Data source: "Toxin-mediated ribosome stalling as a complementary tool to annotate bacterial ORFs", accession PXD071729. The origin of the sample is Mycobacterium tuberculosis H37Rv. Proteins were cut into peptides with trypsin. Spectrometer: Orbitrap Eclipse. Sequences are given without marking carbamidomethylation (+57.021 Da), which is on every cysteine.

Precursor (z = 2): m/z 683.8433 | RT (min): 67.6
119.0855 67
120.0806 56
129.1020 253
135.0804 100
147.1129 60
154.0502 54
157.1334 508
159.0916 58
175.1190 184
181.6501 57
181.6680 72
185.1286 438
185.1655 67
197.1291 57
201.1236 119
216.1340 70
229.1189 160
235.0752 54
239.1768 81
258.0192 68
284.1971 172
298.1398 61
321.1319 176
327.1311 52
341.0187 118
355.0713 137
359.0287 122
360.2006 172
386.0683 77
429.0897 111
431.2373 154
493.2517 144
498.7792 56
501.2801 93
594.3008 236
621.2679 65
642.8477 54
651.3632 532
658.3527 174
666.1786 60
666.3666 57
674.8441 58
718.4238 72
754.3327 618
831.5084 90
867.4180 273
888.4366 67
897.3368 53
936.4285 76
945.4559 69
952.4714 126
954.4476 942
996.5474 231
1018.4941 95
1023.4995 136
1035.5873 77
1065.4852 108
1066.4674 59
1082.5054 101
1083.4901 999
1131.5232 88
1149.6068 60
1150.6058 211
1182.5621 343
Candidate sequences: {"ALVESLCYAGQR": "99%"}
Formula: C58H95N17O19S; Mass error: +0.7 ppm; Matched intensity: 54%; Bonds covered: 9 of 11; Protein match: Probable acyl-CoA dehydrogenase FadE35 (fadE35, O53577); Location: 337-348; Species: Mycobacterium tuberculosis; Precursor neutral mass: 1365.672 Da
Explained peaks:
mz,ion
157.13,a(2)
175.12,y(1)
185.13,b(2)
201.12,SL internal
229.12,VE internal
284.20,b(3)
360.20,y(3)
431.24,y(4)
594.30,y(5)
674.84,precursor-H2O++
754.33,y(6)
867.42,y(7)
936.43,y(8)-H2O
954.45,y(8)
1065.49,y(9)-H2O
1066.47,y(9)-NH3
1083.49,y(9)
1182.56,y(10)